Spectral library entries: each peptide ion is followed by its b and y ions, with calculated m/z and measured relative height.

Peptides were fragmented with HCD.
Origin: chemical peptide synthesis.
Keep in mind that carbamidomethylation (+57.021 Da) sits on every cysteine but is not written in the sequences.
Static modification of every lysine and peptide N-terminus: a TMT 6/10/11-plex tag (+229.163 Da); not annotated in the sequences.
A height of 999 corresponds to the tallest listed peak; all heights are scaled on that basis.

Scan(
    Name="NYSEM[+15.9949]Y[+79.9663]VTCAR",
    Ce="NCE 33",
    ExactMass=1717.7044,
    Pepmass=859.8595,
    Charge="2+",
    peakList=[
    (175.119,849,"y1"),
    (246.156,340,"y2"),
    (344.213,999,"b1"),
    (406.187,310,"y3"),
    (507.276,659,"b2"),
    (594.308,360,"b3"),
    (606.303,140,"y5"),
    (723.351,480,"b4"),
    (849.332,170,"y6"),
    (870.386,160,"b5"),
    (996.368,230,"y7"),
    (1113.416,150,"b6"),
    (1212.443,240,"y9"),
    (1313.532,70,"b8"),
    (1375.506,100,"y10"),
    (1544.600,90,"b10")
]
)

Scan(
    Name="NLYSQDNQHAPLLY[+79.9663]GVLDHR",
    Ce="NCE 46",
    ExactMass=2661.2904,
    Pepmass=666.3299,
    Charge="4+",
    peakList=[
    (175.119,470,"y1"),
    (270.648,30,"y4++"),
    (312.178,999,"y2"),
    (344.213,310,"b1"),
    (427.205,90,"y3"),
    (457.297,390,"b2"),
    (540.289,110,"y4"),
    (620.361,250,"b3"),
    (665.323,80,"b9++"),
    (696.379,100,"y6"),
    (700.841,100,"b10++"),
    (707.393,110,"b4"),
    (835.451,70,"b5"),
    (939.408,30,"y7"),
    (950.478,100,"b6"),
    (1064.521,60,"b7"),
    (1165.577,50,"y9"),
    (1192.580,110,"b8")
]
)

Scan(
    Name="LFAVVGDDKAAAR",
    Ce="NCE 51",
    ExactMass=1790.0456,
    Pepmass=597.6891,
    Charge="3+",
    peakList=[
    (175.119,919,"y1"),
    (246.156,130,"y2"),
    (317.193,120,"y3"),
    (343.254,999,"b1"),
    (373.248,180,"y5++"),
    (388.230,160,"y4"),
    (430.761,80,"y6++"),
    (490.323,789,"b2"),
    (516.785,10,"y8++"),
    (561.360,819,"b3"),
    (566.320,20,"y9++"),
    (615.854,10,"y10++"),
    (651.372,20,"y11++"),
    (660.428,260,"b4"),
    (702.419,40,"b9++"),
    (745.488,130,"y5"),
    (860.515,60,"y6"),
    (931.545,20,"b7"),
    (975.542,30,"y7"),
    (1032.564,50,"y8"),
    (1046.572,30,"b8"),
    (1131.632,50,"y9"),
    (1230.700,10,"y10")
]
)

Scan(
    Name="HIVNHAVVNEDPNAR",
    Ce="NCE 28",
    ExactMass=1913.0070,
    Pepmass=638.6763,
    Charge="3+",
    peakList=[
    (175.119,30,"y1"),
    (347.216,30,"b4++"),
    (367.229,50,"b1"),
    (415.745,649,"b5++"),
    (451.264,999,"b6++"),
    (457.252,599,"y4"),
    (480.313,40,"b2"),
    (500.798,500,"b7++"),
    (550.332,120,"b8++"),
    (572.279,50,"y5"),
    (579.382,60,"b3"),
    (607.354,40,"b9++"),
    (611.302,30,"y11++"),
    (668.324,10,"y12++"),
    (671.875,40,"b10++"),
    (693.424,160,"b4"),
    (701.321,50,"y6"),
    (729.389,110,"b11++"),
    (815.364,150,"y7"),
    (830.483,20,"b5"),
    (914.433,190,"y8"),
    (1013.501,150,"y9"),
    (1084.538,50,"y10")
]
)

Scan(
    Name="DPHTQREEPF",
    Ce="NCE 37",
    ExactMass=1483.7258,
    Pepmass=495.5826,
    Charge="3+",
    peakList=[
    (166.086,20,"y1"),
    (263.139,150,"y2"),
    (290.158,20,"b3++"),
    (345.197,999,"b1"),
    (442.250,70,"b2"),
    (482.762,10,"b6++"),
    (522.249,90,"y8++"),
    (547.283,20,"b7++"),
    (570.775,50,"y9++"),
    (579.309,20,"b3"),
    (611.804,70,"b8++"),
    (677.325,20,"y5"),
    (805.384,80,"y6"),
    (906.432,340,"y7"),
    (1043.490,60,"y8")
]
)